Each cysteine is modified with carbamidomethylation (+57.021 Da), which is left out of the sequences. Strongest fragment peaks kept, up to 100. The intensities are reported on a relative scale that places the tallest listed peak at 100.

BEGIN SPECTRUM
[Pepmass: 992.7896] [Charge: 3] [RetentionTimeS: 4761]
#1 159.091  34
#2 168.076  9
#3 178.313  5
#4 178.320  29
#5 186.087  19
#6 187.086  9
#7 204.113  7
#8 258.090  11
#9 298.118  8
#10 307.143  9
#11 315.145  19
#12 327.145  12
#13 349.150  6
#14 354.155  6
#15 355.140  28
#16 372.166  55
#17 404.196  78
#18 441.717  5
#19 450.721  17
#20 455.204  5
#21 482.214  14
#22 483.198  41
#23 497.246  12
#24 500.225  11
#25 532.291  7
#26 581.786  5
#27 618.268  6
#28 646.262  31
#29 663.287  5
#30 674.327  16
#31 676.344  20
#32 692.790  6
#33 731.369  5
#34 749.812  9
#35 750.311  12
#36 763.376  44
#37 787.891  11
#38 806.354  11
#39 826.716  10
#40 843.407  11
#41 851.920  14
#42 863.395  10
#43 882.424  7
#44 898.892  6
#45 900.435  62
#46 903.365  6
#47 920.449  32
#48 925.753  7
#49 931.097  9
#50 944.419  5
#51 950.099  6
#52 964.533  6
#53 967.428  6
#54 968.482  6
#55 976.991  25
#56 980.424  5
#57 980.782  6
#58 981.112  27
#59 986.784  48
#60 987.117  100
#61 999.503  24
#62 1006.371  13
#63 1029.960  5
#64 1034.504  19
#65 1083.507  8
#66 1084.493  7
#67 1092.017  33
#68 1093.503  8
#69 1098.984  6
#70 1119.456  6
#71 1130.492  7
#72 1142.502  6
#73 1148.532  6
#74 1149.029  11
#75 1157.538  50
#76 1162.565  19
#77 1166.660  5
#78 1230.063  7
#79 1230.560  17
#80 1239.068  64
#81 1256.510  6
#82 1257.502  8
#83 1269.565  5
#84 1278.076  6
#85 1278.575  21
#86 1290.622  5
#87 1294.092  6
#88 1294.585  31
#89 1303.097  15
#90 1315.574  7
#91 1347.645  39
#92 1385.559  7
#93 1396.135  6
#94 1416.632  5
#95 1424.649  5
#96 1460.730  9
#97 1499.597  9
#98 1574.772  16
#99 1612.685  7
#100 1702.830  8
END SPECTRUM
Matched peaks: 307.143 -> y2 +CK, 404.196 -> y3 +P, 532.291 -> y4 +K, 676.344 -> y6 +GS, 763.376 -> y7 +S, 900.435 -> y8 +H, 450.721 -> y8^2, 999.503 -> y9 +V, 1162.565 -> y10 +Y, 581.786 -> y10^2, 1290.622 -> y11 +Q, 1347.645 -> y12 +G, 674.327 -> y12^2, 1460.730 -> y13 +I, 1574.772 -> y14 +N, 787.891 -> y14^2, 1702.830 -> y15 +Q, 851.920 -> y15^2, 920.449 -> y16^2 +H, 976.991 -> y17^2 +L, 1034.504 -> y18^2 +D, 1092.017 -> y19^2 +D, 1157.538 -> y20^2 +M, 1239.068 -> y21^2 +Y, 1303.097 -> y22^2 +Q, 1396.135 -> y23^2 +W, 931.097 -> y23^3, 1424.649 -> y24^2 +G, 950.099 -> y24^3, 186.087 -> b2 +QG, 372.166 -> b3 +W, 500.225 -> b4 +Q, 663.287 -> b5 +Y, 882.424 -> y8-18, 441.717 -> y8-18^2, 843.407 -> y15-17^2, 968.482 -> y17-17^2, 1083.507 -> y19-17^2, 1148.532 -> y20-18^2, 1149.029 -> y20-17^2, 1230.063 -> y21-18^2, 1230.560 -> y21-17^2, 1294.092 -> y22-18^2, 1294.585 -> y22-17^2, 168.076 -> b2-18, 354.155 -> b3-18, 355.140 -> b3-17, 482.214 -> b4-18, 483.198 -> b4-17, 646.262 -> b5-17, 1006.371 -> b8-18, 1119.456 -> b9-18, 1256.510 -> b10-18, 1257.502 -> b10-17, 1385.559 -> b11-17, 692.790 -> b11-18^2, 1499.597 -> b12-17, 749.812 -> b12-18^2, 1612.685 -> b13-17, 806.354 -> b13-18^2, 898.892 -> b15-18^2, 980.424 -> b16-18^2, 1029.960 -> b17-18^2, 1098.984 -> b18-17^2, 1142.502 -> b19-17^2, 1278.076 -> b22-18^2, 1278.575 -> b22-17^2, 986.784 -> precursor-18^3, 987.117 -> precursor-17^3, 258.090 -> internal PC, 315.145 -> internal WQ, 349.150 -> internal GQY, 159.091 -> Imm-W, 750.311 -> b12-18^2 iso1
Putative IDs:
1) QGWQYMDDLHQNIGQYVHSGSKPCK | 99%
Mods: only the fixed ones | Calculated mass: 2975.3443 Da | Precursor error: +0.9 ppm | Matched intensity: 86% | Measured neutral mass: 2975.347 Da | Order taken from the database: G20-S21, C24-K25

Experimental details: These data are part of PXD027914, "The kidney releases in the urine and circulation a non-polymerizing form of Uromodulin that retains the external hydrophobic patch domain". The sample: organism: Homo sapiens; method: Orbitrap Fusion Lumos, trypsin digest, EThcD. Proteins were proteolysed with trypsin. Fragmentation method: HCD.